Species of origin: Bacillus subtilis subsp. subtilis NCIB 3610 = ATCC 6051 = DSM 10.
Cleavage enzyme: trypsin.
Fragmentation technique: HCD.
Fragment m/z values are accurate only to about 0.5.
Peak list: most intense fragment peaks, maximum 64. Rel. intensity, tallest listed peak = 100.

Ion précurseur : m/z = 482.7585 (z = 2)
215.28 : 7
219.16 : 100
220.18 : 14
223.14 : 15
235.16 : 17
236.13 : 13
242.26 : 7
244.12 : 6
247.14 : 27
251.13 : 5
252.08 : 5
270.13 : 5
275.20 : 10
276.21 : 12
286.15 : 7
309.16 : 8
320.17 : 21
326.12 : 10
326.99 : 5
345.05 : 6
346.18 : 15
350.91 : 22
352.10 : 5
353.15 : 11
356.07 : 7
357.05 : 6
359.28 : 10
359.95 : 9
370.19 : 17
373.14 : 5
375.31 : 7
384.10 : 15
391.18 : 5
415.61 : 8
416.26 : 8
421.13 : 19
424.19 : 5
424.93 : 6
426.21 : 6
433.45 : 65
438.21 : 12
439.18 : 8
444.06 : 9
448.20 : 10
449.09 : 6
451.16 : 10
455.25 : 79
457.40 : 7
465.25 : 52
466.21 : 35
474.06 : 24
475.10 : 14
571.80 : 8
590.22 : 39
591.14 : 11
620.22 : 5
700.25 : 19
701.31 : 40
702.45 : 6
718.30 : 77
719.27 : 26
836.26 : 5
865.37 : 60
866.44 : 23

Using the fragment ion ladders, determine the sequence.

The precursor at m/z 482.7585 with charge 2+ has a neutral mass of 963.502 Da.

y ions read from the C-terminal end; the starting point is water plus a proton (19.018):
y2 275.20: +256.18 = a gap consistent with K/Q + K/Q
y3 346.18: +70.98 = A
y5 590.22: +244.04 = a gap that fits D + E, or F + P, or L/I + M, or M(+15.99) + P (order open)
y6 718.30: +128.08 = K/Q
y7 865.37: +147.07 = F
From: last y ion; to: whole peptide (MH+); difference: 99.14 = V

What the steps support is VF(K/Q)<gap 244.04>A<gap 256.18>; they leave the rest open.

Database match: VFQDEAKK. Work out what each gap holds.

- DE: calculated 244.070, observed 244.04
- KK: calculated 256.190, observed 256.18
Its calculated mass is 963.503 Da, and the precursor gives 963.502.

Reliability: 0.99
Marked peaks: a2 219.16, y6 718.30, y7++ 433.45, y7 865.37, y6-NH3 701.31, y5 590.22, b2 247.14, y6 13C 719.27, y7 13C 866.44, y3 346.18, y5 13C 591.14, y2 275.20, y6-NH3 13C 702.45